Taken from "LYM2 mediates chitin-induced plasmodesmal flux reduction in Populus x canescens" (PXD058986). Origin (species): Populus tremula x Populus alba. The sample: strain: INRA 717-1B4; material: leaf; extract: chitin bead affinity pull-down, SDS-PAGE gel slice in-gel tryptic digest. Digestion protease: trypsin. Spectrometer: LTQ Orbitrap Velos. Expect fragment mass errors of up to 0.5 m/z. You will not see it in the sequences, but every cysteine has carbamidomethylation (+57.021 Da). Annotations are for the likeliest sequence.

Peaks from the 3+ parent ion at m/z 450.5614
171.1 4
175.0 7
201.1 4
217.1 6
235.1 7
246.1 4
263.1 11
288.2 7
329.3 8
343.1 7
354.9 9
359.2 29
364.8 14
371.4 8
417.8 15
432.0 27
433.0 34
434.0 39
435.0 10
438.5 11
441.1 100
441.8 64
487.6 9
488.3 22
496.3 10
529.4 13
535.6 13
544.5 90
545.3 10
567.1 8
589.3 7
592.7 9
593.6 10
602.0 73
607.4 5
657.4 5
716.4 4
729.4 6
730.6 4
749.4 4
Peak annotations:
175.0  y1
235.1  a2
263.1  b2
288.2  y2
359.2  y3
432.0  b7^2
487.6  y8^2 or b8-18^2
488.3  y4
496.3  b8^2
544.5  y9^2
602.0  y10^2
716.4  y6
749.4  b6
Leading candidate: FDNEKDLEAIR (prob. 0.99)
Monoisotopic mass: 1348.6623 Da
Precursor error: +0.1 ppm
Bond coverage: 8 of 10